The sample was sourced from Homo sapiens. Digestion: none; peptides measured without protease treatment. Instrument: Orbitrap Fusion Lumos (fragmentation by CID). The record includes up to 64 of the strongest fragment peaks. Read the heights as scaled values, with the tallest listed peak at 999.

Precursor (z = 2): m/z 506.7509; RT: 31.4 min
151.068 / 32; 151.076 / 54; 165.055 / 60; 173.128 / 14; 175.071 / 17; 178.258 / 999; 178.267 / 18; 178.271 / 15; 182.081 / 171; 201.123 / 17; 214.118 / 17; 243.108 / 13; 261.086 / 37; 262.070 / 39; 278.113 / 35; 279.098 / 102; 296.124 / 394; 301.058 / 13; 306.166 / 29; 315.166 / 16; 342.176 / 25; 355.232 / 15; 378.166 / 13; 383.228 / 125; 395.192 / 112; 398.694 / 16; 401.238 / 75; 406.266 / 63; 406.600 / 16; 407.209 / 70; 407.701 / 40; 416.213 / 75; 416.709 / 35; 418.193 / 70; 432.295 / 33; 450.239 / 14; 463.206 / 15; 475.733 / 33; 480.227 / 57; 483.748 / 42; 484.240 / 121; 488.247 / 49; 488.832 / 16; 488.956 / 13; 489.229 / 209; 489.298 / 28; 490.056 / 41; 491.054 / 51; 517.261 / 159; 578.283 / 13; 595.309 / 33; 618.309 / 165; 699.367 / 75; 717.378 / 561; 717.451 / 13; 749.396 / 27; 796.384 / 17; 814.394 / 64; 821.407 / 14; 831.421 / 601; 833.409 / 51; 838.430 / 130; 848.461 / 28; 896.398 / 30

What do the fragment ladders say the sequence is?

The neutral mass is 1011.487 Da for the 2+ precursor at m/z 506.7509.

The y series is read from the C-terminus and starts from water plus a proton (19.018):
y1 182.081: +163.063 = Y
y2 296.124: +114.043 = N
y3 395.192: +99.068 = V
y5 595.309: +200.117 = a gap, perhaps L/I + S, or T + V
y7 838.430: +243.121 = a gap, perhaps D + K, or R + S
Subtract the last y ion from the whole peptide (MH+): 174.06 = a gap, perhaps A + C, or S + S

From a start of one proton (1.007), the b ions read from the N-terminal end:
b2 175.071: +174.064 = a gap, perhaps A + C, or S + S
b4 418.193: +243.122 = a gap, perhaps D + K, or R + S
b5 517.261: +99.068 = V
b6 618.309: +101.048 = T
b7 717.378: +99.069 = V
b8 831.421: +114.043 = N
Interval from the last b ion to the full peptide (MH+ less H2O): 163.06 = Y

From these steps alone: (174.064 Da)(243.122 Da)VTVNY.

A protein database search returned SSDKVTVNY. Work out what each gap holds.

SS weighs 174.064, for the gap of 174.064.
DK weighs 243.122, for the gap of 243.122.
Total: 1011.487 Da calculated, 1011.487 Da from the precursor.

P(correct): 0.99
Fragment ions: y1 at 182.081; y2 at 296.124; y3 at 395.192; y5 at 595.309; y7 at 838.430; b2 at 175.071; b4 at 418.193; b5 at 517.261; b6 at 618.309; b7 at 717.378; b8 at 831.421; b8(2+) at 416.213; y2-H2O at 278.113; y2-NH3 at 279.098; y3-NH3 at 378.166; y5-NH3 at 578.283; y7-NH3 at 821.407; b7-H2O at 699.367; b8-NH3 at 814.394; b8-H2O(2+) at 407.209; b8-NH3(2+) at 407.701; internal VT-CO at 173.128; internal VT at 201.123; internal VN at 214.118; internal TVN at 315.166